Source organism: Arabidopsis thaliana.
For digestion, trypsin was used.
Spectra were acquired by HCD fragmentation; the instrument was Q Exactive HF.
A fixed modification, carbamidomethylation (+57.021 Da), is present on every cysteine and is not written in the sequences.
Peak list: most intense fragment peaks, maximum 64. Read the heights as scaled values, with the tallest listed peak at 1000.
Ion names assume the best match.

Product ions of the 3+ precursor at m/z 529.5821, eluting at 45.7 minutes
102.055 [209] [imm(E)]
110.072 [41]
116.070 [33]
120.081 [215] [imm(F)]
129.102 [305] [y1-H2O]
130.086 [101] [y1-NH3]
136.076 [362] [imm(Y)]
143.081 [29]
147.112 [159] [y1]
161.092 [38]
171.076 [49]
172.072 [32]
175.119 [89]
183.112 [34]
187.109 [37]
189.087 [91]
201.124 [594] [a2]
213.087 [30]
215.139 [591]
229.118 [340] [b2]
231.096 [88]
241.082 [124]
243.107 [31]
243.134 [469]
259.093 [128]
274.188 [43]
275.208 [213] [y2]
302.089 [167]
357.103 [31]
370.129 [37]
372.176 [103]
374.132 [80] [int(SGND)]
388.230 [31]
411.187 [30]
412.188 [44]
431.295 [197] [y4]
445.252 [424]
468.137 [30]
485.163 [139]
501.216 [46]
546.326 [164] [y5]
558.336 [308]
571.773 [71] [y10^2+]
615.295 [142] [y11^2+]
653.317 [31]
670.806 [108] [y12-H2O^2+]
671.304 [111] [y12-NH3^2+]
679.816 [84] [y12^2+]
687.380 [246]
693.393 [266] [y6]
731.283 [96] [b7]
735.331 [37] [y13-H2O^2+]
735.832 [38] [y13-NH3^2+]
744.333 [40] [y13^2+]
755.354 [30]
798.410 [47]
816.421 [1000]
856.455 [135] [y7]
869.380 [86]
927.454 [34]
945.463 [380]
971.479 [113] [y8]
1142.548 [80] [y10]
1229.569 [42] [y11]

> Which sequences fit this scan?
1. VEESGNDYFDGVKK, 0.99
Further peaks fit a co-eluting peptide: IEEELGNVR, 2+, precursor 529.78. Ions: y1 175.119, b2 243.134, y2 274.188, b3 372.176, y3 388.230, y4 445.252, b4 501.216, y5 558.336, y6 687.380, y7 816.421, y8 945.463